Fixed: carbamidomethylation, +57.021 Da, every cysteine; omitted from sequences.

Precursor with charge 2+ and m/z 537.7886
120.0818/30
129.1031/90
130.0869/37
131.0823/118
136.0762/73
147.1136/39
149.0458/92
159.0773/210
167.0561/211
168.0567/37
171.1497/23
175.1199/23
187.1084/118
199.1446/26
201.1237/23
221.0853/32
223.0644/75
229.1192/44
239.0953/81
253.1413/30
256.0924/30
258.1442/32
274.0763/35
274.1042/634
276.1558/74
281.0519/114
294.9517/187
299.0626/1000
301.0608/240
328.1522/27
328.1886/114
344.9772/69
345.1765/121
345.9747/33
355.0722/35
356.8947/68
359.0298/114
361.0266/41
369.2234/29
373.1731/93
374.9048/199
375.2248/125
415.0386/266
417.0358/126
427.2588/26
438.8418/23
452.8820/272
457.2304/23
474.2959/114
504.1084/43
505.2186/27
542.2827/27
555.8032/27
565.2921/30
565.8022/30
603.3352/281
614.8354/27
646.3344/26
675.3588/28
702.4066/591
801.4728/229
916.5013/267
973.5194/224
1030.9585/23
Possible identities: {"TGDVVEVVEK": "firm"}
PTMs: none
Chemical formula: C46H79N11O18
Bonds covered: 9 of 9
Neutral mass: 1073.563 Da
Ion assignments: 129.10 (y1-H2O) | 130.09 (y1-NH3) | 131.08 (a2) | 147.11 (y1) | 159.08 (b2) | 171.15 (int. VV-CO) | 199.14 (int. VV) | 201.12 (int. VE-CO) | 229.12 (int. VE) | 256.09 (b3-H2O) | 258.14 (y2-H2O) | 274.10 (b3) | 276.16 (y2) | 328.19 (int. VVE) | 345.18 (a4) | 373.17 (b4) | 375.22 (y3) | 427.26 (int. VVEV) | 457.23 (int. EVVE) | 474.30 (y4) | 603.34 (y5) | 702.41 (y6) | 801.47 (y7) | 916.50 (y8) | 973.52 (y9)

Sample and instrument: Species: Homo sapiens. Frag. method: HCD.